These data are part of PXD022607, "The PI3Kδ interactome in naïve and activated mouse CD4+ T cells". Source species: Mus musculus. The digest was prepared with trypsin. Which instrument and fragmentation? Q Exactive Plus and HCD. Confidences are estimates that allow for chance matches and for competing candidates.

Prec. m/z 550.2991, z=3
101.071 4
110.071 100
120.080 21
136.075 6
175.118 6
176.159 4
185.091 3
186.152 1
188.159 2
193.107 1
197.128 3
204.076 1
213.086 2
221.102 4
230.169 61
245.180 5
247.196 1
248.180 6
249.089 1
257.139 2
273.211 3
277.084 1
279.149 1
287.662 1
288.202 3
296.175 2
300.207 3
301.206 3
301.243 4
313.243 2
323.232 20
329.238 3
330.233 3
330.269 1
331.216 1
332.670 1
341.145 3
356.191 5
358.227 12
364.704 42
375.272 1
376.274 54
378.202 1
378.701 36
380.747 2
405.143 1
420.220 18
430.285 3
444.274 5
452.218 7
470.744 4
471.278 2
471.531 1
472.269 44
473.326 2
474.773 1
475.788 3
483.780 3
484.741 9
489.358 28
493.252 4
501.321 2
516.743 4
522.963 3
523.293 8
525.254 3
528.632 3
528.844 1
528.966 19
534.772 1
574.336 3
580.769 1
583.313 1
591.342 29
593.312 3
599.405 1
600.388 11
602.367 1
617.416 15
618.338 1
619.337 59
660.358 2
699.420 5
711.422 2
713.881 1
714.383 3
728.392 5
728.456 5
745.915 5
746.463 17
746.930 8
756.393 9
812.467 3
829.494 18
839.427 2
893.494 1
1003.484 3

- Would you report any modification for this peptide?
  Yes, it has a TMT 6/10/11-plex tag on the N-terminus, oxidation on M5 and a TMT 6/10/11-plex tag on K9.

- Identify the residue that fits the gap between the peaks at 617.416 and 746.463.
  Subtraction gives 129.047, which matches the residue mass of glutamate (E) (129.043).

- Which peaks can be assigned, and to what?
  - y1, 376.274
- y2, 489.358
- y2^2+, 245.180
- y3, 617.416
- y4, 746.463
- y5, 893.494
- b1, 358.227
- b2, 472.269
- b3, 619.337
- b4, 756.393
- b4^2+, 378.701
- b5^2+, 452.218
- b6^2+, 516.743
- b7^2+, 580.769
- y3-18, 599.405
- y3-17, 600.388
- y5-64, 829.494
- b5-64, 839.427
- a1, 330.233
- a2, 444.274
- a3, 591.342
- precursor-64^3+, 528.966
- int M(ox)E-28, 249.089
- int M(ox)E, 277.084
- int M(ox)EQ, 405.143
- immonium Q, 101.071
- immonium H, 110.071
- immonium F, 120.080
- cleaved tag, 230.169

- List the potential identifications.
  (tmt)-QNFHM(ox)EQLK(tmt)
Estimated confidence: 0.99

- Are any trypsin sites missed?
  No missed sites.

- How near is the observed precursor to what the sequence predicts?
  The error is -3.3 ppm relative to the theoretical m/z of 550.3009.

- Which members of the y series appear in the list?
  y1, y2, y3, y4 and y5.